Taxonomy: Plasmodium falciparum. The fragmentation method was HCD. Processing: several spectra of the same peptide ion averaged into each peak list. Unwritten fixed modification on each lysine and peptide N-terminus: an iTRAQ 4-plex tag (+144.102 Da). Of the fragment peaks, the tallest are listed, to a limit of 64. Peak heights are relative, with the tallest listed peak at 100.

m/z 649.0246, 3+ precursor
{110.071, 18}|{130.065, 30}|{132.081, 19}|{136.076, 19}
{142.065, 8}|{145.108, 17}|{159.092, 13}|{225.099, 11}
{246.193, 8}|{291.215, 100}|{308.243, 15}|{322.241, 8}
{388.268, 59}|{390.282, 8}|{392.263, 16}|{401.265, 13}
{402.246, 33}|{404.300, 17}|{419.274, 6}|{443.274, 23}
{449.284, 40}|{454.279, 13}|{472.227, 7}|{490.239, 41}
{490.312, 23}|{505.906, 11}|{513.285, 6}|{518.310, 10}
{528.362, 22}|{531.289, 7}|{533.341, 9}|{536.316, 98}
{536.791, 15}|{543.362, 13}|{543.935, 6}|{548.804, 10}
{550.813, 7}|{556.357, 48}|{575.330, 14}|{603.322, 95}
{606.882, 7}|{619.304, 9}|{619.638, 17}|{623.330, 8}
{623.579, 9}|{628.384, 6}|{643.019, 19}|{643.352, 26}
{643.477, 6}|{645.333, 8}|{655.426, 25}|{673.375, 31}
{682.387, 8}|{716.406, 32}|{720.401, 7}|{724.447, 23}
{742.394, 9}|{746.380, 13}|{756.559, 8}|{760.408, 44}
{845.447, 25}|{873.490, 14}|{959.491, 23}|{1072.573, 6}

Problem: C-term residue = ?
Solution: Lysine, i.e. K.

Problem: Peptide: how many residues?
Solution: Peptide length = 16 residues.

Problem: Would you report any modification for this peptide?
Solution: No, none to report.

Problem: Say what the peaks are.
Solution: 110.07 immonium H; 145.11 tag ion; 225.10 internal SH; 291.22 y1; 392.26 y2; 449.28 y3; 472.23 b4-18; 490.24 b4; 518.31 y4-18; 536.32 y4; 550.81 y9^2; 575.33 a5; 603.32 b5; 643.02 parent-18^3; 643.35 parent-17^3; 673.38 y5; 716.41 b6; 742.39 y6-18; 760.41 y6; 845.45 b7; 873.49 y7; 959.49 b8; 1072.57 b9

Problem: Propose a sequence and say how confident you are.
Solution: GSSNLIENLLSHSGTK [confident]

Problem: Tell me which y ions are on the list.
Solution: y1, y2, y3, y4, y5, y6, y7 and y9.

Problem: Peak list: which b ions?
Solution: b4, b5, b6, b7, b8 and b9.

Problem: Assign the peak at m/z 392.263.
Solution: The peak at m/z 392.263 is y2: the last 2 residues (TK), charge 1+.